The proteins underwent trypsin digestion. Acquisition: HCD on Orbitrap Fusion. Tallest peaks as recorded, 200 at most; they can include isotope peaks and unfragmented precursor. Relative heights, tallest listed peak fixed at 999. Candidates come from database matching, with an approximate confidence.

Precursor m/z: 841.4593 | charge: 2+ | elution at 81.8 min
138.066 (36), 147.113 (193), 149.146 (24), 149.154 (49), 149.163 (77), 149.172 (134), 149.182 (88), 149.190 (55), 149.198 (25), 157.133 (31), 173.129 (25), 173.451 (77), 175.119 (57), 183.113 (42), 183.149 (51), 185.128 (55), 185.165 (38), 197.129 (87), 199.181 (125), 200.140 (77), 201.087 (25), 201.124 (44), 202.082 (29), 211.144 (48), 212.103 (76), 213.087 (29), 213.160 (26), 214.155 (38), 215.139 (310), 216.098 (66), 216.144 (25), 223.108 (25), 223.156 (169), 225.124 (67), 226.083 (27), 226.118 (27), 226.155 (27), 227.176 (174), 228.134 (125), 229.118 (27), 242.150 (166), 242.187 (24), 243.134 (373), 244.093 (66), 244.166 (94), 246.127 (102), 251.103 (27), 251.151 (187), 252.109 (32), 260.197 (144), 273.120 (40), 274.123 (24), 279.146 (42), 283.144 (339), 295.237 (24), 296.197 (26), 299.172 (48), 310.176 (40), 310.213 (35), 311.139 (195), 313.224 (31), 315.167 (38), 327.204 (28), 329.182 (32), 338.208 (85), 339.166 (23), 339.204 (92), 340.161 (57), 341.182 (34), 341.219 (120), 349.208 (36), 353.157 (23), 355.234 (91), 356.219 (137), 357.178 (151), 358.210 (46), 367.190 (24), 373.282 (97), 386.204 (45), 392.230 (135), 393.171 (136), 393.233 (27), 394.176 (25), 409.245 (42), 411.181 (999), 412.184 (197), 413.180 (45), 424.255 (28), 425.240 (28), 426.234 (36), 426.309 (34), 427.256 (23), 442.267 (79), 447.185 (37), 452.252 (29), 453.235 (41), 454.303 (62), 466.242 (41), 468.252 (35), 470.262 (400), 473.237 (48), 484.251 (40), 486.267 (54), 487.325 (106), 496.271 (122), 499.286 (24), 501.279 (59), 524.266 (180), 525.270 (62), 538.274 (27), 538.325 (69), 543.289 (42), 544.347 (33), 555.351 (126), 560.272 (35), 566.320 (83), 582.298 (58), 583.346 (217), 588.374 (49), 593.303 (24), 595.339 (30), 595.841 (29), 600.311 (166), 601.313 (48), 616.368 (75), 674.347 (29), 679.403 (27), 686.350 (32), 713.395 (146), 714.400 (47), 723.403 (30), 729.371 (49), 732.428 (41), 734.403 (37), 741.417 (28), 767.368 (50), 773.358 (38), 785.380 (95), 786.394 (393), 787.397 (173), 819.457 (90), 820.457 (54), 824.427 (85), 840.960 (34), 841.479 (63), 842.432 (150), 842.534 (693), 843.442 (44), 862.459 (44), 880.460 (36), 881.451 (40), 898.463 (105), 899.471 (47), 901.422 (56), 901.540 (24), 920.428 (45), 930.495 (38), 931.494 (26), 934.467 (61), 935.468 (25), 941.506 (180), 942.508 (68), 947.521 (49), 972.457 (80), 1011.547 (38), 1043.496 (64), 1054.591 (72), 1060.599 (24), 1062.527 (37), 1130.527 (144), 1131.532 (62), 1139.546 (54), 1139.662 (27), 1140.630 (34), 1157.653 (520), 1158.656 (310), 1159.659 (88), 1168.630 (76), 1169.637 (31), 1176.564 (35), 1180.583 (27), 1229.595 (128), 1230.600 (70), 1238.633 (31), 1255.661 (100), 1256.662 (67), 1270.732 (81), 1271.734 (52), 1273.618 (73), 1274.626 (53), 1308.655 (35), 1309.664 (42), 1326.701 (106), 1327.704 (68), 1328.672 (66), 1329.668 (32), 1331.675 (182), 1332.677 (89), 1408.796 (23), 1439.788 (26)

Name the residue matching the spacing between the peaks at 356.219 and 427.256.
The gap equals 71.037 and corresponds to alanine (A), which has a residue mass of 71.037.

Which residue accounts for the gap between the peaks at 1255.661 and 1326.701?
Measured gap 71.040 versus residue mass 71.037: a match to alanine (A).

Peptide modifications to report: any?
Modifications to report: none.

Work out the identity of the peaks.
147.11 y(1) | 349.21 y(3) | 486.27 y(4) | 543.29 y(5) | 600.31 y(6) | 713.40 y(7) | 941.51 y(9) | 1054.59 y(10) | 1168.63 y(11) | 1255.66 y(12) | 1326.70 y(13) | 1439.79 y(14) | 243.13 b(2) | 356.22 b(3) | 427.26 b(4) | 741.42 b(7) | 468.25 y(4)-H2O | 582.30 y(6)-H2O | 824.43 y(8)-H2O | 1238.63 y(12)-NH3 | 1309.66 y(13)-NH3 | 225.12 b(2)-H2O | 338.21 b(3)-H2O | 409.25 b(4)-H2O | 723.40 b(7)-H2O | 215.14 a(2) | 228.13 internal IGG | 252.11 internal GGH | 273.12 internal ASN | 315.17 internal SNL | 327.20 internal NLV | 340.16 internal HTT | 353.16 internal GGHT | 357.18 internal EIGG | 386.20 internal IASN | 216.14 a(2) iso1 | 601.31 y(6) iso1 | 714.40 y(7) iso1 | 942.51 y(9) iso1 | 1169.64 y(11) iso1 | 1256.66 y(12) iso1 | 1327.70 y(13) iso1

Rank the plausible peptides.
ELIASNLVEIGGHTTK, 99%
Another precursor seems to contribute: C[Carbamidomethyl]LHLPLQSGSSQILK, 2+, precursor 840.96. Ions: 260.20 y(2) | 274.12 b(2) | 373.28 y(3) | 411.18 b(3) | 524.27 b(4) | 588.37 y(5) | 732.43 y(7) | 734.40 b(6) | 819.46 y(8) | 862.46 b(7) | 947.52 y(9) | 1060.60 y(10) | 1157.65 y(11) | 1180.58 b(11) | 1270.73 y(12)